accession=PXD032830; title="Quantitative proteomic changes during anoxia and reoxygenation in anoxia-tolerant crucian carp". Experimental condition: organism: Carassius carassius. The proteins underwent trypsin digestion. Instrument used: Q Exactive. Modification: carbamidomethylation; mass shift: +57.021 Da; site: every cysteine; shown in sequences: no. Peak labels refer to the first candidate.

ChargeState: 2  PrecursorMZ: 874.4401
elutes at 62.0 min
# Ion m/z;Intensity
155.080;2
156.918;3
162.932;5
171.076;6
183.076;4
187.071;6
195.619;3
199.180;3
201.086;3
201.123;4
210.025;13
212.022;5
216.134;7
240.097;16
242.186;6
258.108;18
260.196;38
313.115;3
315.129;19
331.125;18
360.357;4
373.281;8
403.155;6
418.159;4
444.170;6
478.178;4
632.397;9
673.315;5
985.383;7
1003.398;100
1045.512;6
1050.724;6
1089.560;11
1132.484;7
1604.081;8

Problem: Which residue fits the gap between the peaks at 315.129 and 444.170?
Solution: Measured gap 129.041 versus residue mass 129.043: a match to glutamate (E).

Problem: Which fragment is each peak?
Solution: y2 at 260.20; y3 at 373.28; y6 at 632.40; b2 at 201.09; b3 at 258.11; b4 at 315.13; b5 at 444.17; b10 at 1003.40; y2-H2O at 242.19; b2-H2O at 183.08; b3-H2O at 240.10; b10-H2O at 985.38; int GE at 187.07; int LS at 201.12; int SK at 216.13; int SGGE at 331.13

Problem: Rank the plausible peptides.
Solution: (ac)-ASGGESKNDDLSTAILK (99%)

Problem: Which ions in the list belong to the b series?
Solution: b2, b3, b4, b5 and b10.